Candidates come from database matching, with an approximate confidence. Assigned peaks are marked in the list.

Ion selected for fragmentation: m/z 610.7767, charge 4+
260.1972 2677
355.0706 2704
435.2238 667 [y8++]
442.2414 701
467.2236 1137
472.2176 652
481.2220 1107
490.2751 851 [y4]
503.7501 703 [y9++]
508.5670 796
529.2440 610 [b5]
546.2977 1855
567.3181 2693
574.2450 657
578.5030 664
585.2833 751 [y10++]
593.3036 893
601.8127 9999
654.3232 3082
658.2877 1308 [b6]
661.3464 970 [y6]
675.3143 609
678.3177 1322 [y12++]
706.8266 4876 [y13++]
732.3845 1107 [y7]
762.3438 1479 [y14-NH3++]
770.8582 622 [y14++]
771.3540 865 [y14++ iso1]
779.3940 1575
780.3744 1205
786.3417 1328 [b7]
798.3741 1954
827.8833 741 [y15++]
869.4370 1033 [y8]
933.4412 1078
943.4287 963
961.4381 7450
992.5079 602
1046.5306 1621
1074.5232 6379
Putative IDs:
1. IPASC(+57.02)EQNQGGEYHHAGNPAFR	almost certain
Modified residues: carbamidomethylation on C5; Theoretical neutral mass: 2439.0774 Da; Bond coverage: 12 of 21; Source protein: Lipoprotein (MXAN_5739, Q1D0E7); Position in protein: 47-68; Precursor neutral mass: 2439.078 Da; Stretches of unproven order: I1-C5, G11-E12, G17-N18, P19-R22
Probable co-eluting peptide: EVGRPDGSYIK [z=2] - 260.20 (y2); 442.24 (b4); 567.32 (y5); 654.32 (b6); 779.39 (y7); 798.37 (b8); 961.44 (b9); 1074.52 (b10)

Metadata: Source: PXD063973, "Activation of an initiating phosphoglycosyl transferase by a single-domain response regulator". The sample derives from Myxococcus xanthus DK 1622. The sample: strain: DK1622 background; material: cells. enzyme=trypsin. Instrument = Orbitrap Exploris 480; fragmentation = HCD.